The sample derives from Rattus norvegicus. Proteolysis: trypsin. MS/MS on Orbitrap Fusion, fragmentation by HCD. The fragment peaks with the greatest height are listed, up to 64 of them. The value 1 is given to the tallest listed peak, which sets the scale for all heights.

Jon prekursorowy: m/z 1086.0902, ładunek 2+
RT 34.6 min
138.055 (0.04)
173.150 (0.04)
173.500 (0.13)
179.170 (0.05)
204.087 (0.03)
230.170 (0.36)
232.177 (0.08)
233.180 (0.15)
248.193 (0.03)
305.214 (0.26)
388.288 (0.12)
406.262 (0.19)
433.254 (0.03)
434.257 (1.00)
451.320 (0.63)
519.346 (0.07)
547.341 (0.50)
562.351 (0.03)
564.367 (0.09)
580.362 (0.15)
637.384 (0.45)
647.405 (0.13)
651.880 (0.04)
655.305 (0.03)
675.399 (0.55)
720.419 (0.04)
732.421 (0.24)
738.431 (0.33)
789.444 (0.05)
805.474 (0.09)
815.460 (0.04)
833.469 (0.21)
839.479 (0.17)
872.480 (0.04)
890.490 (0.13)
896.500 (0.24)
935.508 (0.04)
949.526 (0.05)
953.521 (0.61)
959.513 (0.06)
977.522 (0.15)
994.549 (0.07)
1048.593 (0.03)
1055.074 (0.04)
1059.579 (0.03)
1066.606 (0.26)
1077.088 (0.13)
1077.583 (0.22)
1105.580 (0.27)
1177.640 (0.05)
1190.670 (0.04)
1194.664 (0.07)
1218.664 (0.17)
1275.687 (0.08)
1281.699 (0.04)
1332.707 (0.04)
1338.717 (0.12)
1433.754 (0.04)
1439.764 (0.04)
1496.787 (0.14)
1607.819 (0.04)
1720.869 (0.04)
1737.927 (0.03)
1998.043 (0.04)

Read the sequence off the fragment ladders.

The 2+ precursor at m/z 1086.0902 corresponds to a neutral mass of 2170.166 Da.

y ions in order from the C-terminus, measured from water plus a proton (19.018):
y1 451.320: +432.302 = K(+304.21)
y2 580.362: +129.042 = E
y3 637.384: +57.022 = G
y4 738.431: +101.047 = T
y5 839.479: +101.048 = T
y6 896.500: +57.021 = G
y7 953.521: +57.021 = G
y8 1066.606: +113.085 = L/I
y9 1194.664: +128.058 = Q
y10 1281.699: +87.035 = S
y11 1338.717: +57.018 = G
y12 1439.764: +101.047 = T
y13 1496.787: +57.023 = G
y15 1737.927: +241.140 = perhaps L/I + Q (order unknown)
Final y -> MH+: 433.25 = E with the terminal +304.21

Take a proton (1.007) as the start and read the b series from the N-terminus:
b1 434.257: +433.250 = E with the terminal +304.21
b2 547.341: +113.084 = L/I
b3 675.399: +128.058 = Q
b4 732.421: +57.022 = G
b5 833.469: +101.048 = T
b6 890.490: +57.021 = G
b7 977.522: +87.032 = S
b8 1105.580: +128.058 = Q
b9 1218.664: +113.084 = L/I
b10 1275.687: +57.023 = G
b11 1332.707: +57.020 = G
b12 1433.754: +101.047 = T
b? 1720.869: +287.115 = perhaps T + W (order unknown)
Beyond the last b ion, up to the whole peptide (MH+, less water): 432.29 = K(+304.21)

The spectrum matches (+304.21)-ELQGTGSQLGGTTGEK(+304.21), whose calculated mass is 2170.173 Da. Note that the steps do not separate L from I.

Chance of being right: 99%
What each peak is:
| m/z | ion |
|---|---|
| 305.214 | tag ion |
| 406.262 | a1 |
| 434.257 | b1 |
| 451.320 | y1 |
| 519.346 | a2 |
| 547.341 | b2 |
| 562.351 | y2-H2O |
| 580.362 | y2 |
| 637.384 | y3 |
| 647.405 | a3 |
| 675.399 | b3 |
| 720.419 | y4-H2O |
| 732.421 | b4 |
| 738.431 | y4 |
| 805.474 | a5 |
| 815.460 | b5-H2O |
| 833.469 | b5 |
| 839.479 | y5 |
| 872.480 | b6-H2O |
| 890.490 | b6 |
| 896.500 | y6 |
| 935.508 | y7-H2O |
| 949.526 | a7 |
| 953.521 | y7 |
| 959.513 | b7-H2O |
| 977.522 | b7 |
| 1048.593 | y8-H2O |
| 1066.606 | y8 |
| 1077.088 | precursor-H2O^2+ |
| 1077.583 | precursor-NH3^2+ |
| 1105.580 | b8 |
| 1177.640 | y9-NH3 |
| 1190.670 | a9 |
| 1194.664 | y9 |
| 1218.664 | b9 |
| 1275.687 | b10 |
| 1281.699 | y10 |
| 1332.707 | b11 |
| 1338.717 | y11 |
| 1433.754 | b12 |
| 1439.764 | y12 |
| 1496.787 | y13 |
| 1607.819 | y14-NH3 |
| 1720.869 | b15 |
| 1737.927 | y15 |